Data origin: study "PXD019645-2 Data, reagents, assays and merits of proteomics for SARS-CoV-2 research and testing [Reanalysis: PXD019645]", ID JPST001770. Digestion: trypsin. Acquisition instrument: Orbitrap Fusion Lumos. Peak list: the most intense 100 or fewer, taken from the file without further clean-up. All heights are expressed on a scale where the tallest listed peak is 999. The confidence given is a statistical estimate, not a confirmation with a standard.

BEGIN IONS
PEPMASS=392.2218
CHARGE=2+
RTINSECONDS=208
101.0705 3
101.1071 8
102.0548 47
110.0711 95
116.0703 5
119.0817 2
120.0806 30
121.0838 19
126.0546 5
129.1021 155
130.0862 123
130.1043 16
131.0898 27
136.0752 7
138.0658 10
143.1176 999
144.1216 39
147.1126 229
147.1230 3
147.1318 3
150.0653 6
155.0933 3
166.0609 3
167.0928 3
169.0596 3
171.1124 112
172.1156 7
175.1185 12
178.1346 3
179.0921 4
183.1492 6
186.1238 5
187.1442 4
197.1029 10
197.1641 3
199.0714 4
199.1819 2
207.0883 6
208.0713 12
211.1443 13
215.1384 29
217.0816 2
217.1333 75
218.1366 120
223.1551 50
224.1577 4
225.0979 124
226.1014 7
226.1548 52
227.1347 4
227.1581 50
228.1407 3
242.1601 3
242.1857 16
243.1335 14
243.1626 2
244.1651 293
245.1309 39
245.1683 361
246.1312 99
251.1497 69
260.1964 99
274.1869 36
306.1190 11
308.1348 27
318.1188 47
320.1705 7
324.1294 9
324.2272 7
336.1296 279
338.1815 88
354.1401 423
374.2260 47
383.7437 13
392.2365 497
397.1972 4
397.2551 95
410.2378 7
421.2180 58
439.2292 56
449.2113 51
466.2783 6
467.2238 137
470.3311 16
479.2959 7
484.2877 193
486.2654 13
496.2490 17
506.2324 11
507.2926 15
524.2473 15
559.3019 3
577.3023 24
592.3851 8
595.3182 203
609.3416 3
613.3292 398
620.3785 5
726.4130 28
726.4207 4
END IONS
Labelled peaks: 147.1126 y1 +K, 260.1964 y2 +I, 397.2551 y3 +H, 484.2877 y4 +S, 613.3292 y5 +E, 726.4130 y6 +L, 171.1124 b2 +GL, 524.2473 b5 +ESH, 129.1021 y1-H2O, 130.0862 y1-NH3, 242.1857 y2-H2O, 466.2783 y4-H2O, 595.3182 y5-H2O, 506.2324 b5-H2O, 143.1176 a2, 496.2490 a5, 197.1029 int(SH-CO), 199.0714 int(ES-H2O), 207.0883 int(SH-H2O), 215.1384 int(LE-CO), 217.0816 int(ES), 223.1551 int(HI-CO), 225.0979 int(SH), 243.1335 int(LE), 251.1497 int(HI), 320.1705 int(SHI-H2O), 336.1296 int(ESH-H2O), 338.1815 int(SHI), 354.1401 int(ESH), 467.2238 int(LESH), 101.1071 imm. K, 102.0548 imm. E, 110.0711 imm. H, 130.1043 y1-H2O isotope, 131.0898 y1-NH3 isotope, 144.1216 a2 isotope, 172.1156 b2 isotope, 224.1577 int(HI-CO) isotope, 226.1014 int(SH) isotope
Potential peptides:
* GLESHIK (99%)
Formula: C34H58N10O11 | Monoisotopic mass: 782.4287 Da | Error: +0.5 ppm | Backbone bonds with an ion: 6 of 6 | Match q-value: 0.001 | Measured neutral mass: 782.429 Da | Residues the ladder does not order: none